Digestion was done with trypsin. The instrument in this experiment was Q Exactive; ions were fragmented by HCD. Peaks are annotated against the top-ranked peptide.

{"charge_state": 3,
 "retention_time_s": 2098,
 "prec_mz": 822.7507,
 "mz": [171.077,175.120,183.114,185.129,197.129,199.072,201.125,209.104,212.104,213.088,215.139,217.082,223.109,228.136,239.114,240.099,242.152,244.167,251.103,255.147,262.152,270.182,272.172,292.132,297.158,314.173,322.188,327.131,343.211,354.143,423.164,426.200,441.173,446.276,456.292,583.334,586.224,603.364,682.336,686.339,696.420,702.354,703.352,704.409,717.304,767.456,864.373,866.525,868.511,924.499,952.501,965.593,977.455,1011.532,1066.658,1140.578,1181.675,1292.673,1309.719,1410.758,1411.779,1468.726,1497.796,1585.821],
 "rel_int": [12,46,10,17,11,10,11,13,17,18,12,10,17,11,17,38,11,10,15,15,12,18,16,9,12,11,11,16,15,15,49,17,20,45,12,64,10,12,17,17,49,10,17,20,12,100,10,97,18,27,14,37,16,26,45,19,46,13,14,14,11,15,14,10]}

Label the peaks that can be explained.
y(1) +R 175.120; y(2) +S 262.152; y(4) +AL 446.276; y(5) +H 583.334; y(6) +L 696.420; y(7) +A 767.456; y(8) +V 866.525; y(9) +V 965.593; y(11) +DT 1181.675; y(12) +Q 1309.719; y(14) +ST 1497.796; b(2)-H2O 239.114; b(2)-NH3 240.099; b(3)-NH3 354.143; b(4)-NH3 441.173; b(7)-H2O 717.304; b(8)-H2O 864.373; internal TV-H2O 183.114; internal AL 185.129; internal DT-H2O 199.072; internal TV 201.125; internal HA 209.104; internal DT 217.082; internal SY-CO 223.109; internal SY 251.103; internal VVA 270.182; internal GFS 292.132; internal ALH 322.188

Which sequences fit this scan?
1. QQNSYGGFSSTQDTVVALHALSR: very high

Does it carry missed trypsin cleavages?
Missed sites: 0.

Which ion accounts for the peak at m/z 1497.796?
Assignment for m/z 1497.796: y(14), i.e. the last 14 residues (STQDTVVALHALSR), charge 1+.